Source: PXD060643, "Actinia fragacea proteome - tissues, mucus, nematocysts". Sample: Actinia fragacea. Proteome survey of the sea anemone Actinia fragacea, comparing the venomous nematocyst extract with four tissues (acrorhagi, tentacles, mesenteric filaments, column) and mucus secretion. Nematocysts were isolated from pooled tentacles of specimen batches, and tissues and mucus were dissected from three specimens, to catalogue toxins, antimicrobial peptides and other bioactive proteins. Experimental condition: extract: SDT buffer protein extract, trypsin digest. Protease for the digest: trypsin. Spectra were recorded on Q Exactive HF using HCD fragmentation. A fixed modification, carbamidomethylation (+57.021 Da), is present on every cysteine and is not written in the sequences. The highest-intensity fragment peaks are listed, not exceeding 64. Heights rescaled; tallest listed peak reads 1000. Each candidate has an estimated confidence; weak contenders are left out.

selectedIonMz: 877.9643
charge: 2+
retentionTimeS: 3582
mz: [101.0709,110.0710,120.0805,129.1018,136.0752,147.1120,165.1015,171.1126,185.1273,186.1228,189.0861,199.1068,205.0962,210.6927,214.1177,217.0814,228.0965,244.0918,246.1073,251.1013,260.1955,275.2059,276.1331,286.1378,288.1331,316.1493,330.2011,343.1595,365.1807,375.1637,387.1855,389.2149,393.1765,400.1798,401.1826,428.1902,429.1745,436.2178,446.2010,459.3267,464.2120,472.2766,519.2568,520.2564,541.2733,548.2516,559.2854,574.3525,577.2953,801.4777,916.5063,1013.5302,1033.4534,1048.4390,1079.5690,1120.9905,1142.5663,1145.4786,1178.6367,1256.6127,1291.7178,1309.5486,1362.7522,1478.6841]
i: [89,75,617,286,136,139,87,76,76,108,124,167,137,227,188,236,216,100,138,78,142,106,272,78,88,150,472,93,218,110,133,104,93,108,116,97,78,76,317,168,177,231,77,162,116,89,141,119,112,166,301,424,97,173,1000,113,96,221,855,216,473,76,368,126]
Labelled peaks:
  120.08 Imm-F
  129.10 y1-H2O
  136.08 Imm-Y
  147.11 y1
  185.13 internal-AL
  189.09 b2
  205.10 internal-GF
  228.10 b3-H2O
  246.11 b3
  275.21 y2
  276.13 internal-GFA
  343.16 internal-DNL
  365.18 a4
  375.16 b4-H2O
  389.21 internal-GFAL
  393.18 b4
  436.22 a5
  446.20 b5-H2O
  459.33 y4
  464.21 b5
  559.29 b6-H2O
  574.35 y5
  577.30 b6
  801.48 y7
  916.51 y8
  1079.57 y9
  1178.64 y10
  1291.72 y11
  1362.75 y12
Peptide: STGFALVYDNLDALKK
Probability correct: 0.99
Lower-ranked matches: none
Molecular formula: C80H127N19O25 | Monoisotopic mass: 1753.9251 Da | Backbone bonds with an ion: 12 of 15 | Protein: 40S ribosomal protein S24 (LOC116302886, A0A6P8IMU6) | Precursor neutral mass: 1753.914 Da | Residues the ladder does not order: S1-T2, N10-L11, A13-L14